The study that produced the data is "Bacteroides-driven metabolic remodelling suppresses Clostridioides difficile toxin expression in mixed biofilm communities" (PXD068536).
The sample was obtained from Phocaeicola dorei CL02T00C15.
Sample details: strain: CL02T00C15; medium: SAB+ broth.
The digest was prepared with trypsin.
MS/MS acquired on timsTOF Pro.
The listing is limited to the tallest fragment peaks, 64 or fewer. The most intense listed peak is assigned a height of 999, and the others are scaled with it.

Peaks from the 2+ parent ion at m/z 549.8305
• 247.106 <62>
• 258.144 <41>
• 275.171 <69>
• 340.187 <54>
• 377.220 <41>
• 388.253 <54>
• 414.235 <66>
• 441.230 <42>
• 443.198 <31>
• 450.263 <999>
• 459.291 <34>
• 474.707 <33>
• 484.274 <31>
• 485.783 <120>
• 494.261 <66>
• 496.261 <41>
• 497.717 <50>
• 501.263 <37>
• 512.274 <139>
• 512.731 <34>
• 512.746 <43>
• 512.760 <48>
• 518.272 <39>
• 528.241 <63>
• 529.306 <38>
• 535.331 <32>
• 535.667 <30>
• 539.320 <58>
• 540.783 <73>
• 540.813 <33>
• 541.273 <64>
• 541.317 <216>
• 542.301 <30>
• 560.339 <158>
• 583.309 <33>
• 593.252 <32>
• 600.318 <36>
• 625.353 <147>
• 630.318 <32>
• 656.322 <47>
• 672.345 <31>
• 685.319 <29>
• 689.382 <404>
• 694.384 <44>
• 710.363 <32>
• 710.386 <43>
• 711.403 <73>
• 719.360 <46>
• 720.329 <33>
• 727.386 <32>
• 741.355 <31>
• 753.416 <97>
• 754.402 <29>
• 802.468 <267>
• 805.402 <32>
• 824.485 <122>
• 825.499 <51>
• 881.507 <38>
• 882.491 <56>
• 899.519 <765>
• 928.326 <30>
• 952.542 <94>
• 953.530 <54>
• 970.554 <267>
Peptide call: KAPIETALQK (99%)
Calculated monoisotopic mass: 1097.6445 Da; Mass error: +1.8 ppm; Bonds covered: 9 of 9; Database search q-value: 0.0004; Measured neutral mass: 1097.646 Da; Residues whose order the peaks leave open: none
Assignments: y2-NH3 at 258.144 | y2 at 275.171 | int. PIE at 340.187 | y3 at 388.253 | int. TALQ at 414.235 | int. PIET at 441.230 | y8++ at 450.263 | y4 at 459.291 | y9++ at 485.783 | int. PIETA at 512.274 | b5 at 539.320 | prec-NH3++ at 541.317 | y5 at 560.339 | int. PIETAL at 625.353 | y6 at 689.382 | b7-NH3 at 694.384 | b7 at 711.403 | y7 at 802.468 | b8 at 824.485 | y8-H2O at 881.507 | y8-NH3 at 882.491 | y8 at 899.519 | b9 at 952.542 | y9-NH3 at 953.530 | y9 at 970.554